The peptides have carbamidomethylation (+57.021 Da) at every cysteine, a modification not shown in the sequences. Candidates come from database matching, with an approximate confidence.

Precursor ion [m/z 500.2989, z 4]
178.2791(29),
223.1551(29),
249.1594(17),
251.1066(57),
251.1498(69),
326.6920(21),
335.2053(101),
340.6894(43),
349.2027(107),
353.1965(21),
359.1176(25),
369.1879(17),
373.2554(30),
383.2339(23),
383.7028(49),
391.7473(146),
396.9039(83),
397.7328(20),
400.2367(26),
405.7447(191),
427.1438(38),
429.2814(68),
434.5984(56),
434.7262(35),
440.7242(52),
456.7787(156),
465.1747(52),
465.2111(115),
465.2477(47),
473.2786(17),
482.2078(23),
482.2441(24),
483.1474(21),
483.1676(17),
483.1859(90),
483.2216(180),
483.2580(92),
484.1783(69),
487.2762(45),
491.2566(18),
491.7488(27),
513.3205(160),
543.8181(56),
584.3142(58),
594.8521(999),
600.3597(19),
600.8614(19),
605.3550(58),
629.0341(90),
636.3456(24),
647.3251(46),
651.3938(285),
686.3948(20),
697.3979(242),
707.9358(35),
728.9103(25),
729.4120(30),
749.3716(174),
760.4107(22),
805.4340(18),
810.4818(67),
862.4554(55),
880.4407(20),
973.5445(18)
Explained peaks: {"429.2814": "y4", "400.2367": "y7++", "456.7787": "y8++", "513.3205": "y9++", "594.8521": "y10++", "396.9039": "y10+++", "651.3938": "y11++", "434.5984": "y11+++", "707.9358": "y12++", "605.3550": "y15+++", "629.0341": "y16+++", "584.3142": "b5", "697.3979": "b6", "349.2027": "b6++", "810.4818": "b7", "405.7447": "b7++", "973.5445": "b8", "487.2762": "b8++", "543.8181": "b9++", "600.3597": "b10++", "728.9103": "b12++", "340.6894": "b6-NH3++", "600.8614": "b10++ isotope", "729.4120": "b12++ isotope"}
Proposed sequence: LARDQLIYLLEQLPGKK - high, 99%
Formula: C92H156N24O25 | Calculated monoisotopic mass: 1997.1673 Da | Error: -0.4 ppm | Explained intensity: 60% | Bonds covered: 10 of 16 | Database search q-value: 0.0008 | Taxon: Mus musculus | Neutral mass: 1997.166 Da | Order not fixed by the main ion series: R3-Q5, E11-Q12, P14-K17

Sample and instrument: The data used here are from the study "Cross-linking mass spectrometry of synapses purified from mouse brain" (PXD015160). Organism of origin: Mus musculus. Conditions of this sample: material: hippocampal synaptosomes; treatment: DSSO cross-linking. Digestion enzyme: trypsin. Instrument and fragmentation method: LTQ Orbitrap, CID.